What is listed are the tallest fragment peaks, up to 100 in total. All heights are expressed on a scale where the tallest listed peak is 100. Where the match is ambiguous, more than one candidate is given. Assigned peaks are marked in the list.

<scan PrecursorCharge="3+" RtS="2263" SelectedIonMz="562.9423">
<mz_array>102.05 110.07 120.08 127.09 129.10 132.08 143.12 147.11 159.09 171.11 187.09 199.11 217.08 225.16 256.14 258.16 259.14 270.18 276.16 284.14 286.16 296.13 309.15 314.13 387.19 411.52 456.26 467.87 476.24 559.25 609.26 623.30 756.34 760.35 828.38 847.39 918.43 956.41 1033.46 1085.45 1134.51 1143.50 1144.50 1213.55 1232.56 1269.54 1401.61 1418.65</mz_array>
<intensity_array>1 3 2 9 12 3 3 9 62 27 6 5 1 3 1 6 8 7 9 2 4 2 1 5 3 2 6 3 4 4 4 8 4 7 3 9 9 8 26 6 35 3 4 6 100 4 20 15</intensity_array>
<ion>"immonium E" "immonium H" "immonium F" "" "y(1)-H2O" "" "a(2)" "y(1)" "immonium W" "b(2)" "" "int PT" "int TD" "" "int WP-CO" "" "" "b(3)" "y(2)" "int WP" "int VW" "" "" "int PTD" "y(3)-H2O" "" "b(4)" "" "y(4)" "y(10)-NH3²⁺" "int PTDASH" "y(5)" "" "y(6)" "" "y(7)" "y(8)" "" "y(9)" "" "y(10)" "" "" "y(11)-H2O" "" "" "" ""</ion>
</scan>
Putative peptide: LGVWPTDASHFAEEK (99%)
Chemical formula: C77H111N19O24 | Theoretical neutral mass: 1685.8049 Da | Precursor mass error: +0.1 ppm | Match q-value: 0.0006 | Precursor neutral mass: 1685.805 Da | Specificity: one end was not made by the enzyme | Residues whose order the peaks leave open: L1-G2, A12-E13

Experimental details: The protease used was trypsin.